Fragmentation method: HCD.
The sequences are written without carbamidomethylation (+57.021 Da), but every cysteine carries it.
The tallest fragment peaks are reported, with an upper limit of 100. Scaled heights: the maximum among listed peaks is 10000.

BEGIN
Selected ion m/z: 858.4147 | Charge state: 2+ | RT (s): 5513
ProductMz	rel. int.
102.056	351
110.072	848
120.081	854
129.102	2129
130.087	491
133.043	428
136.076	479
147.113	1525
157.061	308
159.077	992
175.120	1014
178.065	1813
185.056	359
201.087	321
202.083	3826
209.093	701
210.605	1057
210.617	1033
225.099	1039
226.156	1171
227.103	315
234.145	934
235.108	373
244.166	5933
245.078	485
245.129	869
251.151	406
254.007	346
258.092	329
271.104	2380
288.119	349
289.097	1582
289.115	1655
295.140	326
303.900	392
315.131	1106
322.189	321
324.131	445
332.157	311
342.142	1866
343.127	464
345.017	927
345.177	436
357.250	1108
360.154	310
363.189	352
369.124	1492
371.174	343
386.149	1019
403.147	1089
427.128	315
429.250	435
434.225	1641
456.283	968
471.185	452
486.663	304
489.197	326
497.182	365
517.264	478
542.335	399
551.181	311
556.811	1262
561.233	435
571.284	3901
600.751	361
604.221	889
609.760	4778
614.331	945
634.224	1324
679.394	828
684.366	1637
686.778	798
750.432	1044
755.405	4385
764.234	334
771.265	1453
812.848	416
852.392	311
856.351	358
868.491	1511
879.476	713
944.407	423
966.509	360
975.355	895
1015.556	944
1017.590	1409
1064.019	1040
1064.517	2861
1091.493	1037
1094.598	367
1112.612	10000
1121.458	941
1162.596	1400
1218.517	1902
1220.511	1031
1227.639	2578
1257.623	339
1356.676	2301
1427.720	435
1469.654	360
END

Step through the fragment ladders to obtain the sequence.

Precursor record: m/z 858.4147 | charge 2+ | neutral mass 1714.815 Da.

We read the y series from the C-terminus, starting from water plus a proton (19.018):
y1 147.113: +128.095 = K
y2 234.145: +87.032 = S
y3 363.189: +129.044 = E
y4 434.225: +71.036 = A
y5 571.284: +137.059 = H
y6 684.366: +113.082 = L/I
y7 755.405: +71.039 = A
y8 868.491: +113.086 = L/I
y9 1015.556: +147.065 = F
y10 1112.612: +97.056 = P
y11 1227.639: +115.027 = D
y12 1356.676: +129.037 = E
y13 1427.720: +71.044 = A
Mass difference, last y ion to MH+: 288.10 = a gap that may be C(+57.02) + Q (this step gives no order)

With a proton (1.007) as the starting point, the b ladder from the N-terminus reads:
b2 202.083: +201.076 = a gap that may be N + S (this step gives no order)
b3 289.115: +87.032 = S
b4 360.154: +71.039 = A
b5 489.197: +129.043 = E
b6 604.221: +115.024 = D

These steps get as far as <gap 201.076>SAEDPFLALHAESK, leaving the gaps open. I and L are not distinguished.

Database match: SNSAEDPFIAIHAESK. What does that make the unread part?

201.076 = SN (calculated 201.075)
Whole peptide: calculated 1714.816 Da, measured 1714.815.

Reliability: 99%
Peak annotations: 147.113 (y1); 234.145 (y2); 363.189 (y3); 434.225 (y4); 571.284 (y5); 684.366 (y6); 755.405 (y7); 868.491 (y8); 1015.556 (y9); 1112.612 (y10); 556.811 (y10²⁺); 1227.639 (y11); 614.331 (y11²⁺); 1356.676 (y12); 1427.720 (y13); 202.083 (b2); 289.115 (b3); 360.154 (b4); 489.197 (b5); 604.221 (b6); 129.102 (y1-H2O); 130.087 (y1-NH3); 345.177 (y3-H2O); 1094.598 (y10-H2O); 185.056 (b2-NH3); 271.104 (b3-H2O); 342.142 (b4-H2O); 343.127 (b4-NH3); 471.185 (b5-H2O); 944.407 (b9-NH3); 332.157 (a4); 159.077 (int SA); 201.087 (int AE); 245.078 (int ED); 245.129 (int PF); 251.151 (int IH); 288.119 (int SAE); 322.189 (int AIH); 403.147 (int SAED); 429.250 (int PFIA); 542.335 (int PFIAI); 679.394 (int PFIAIH); 102.056 (E immonium); 110.072 (H immonium); 120.081 (F immonium)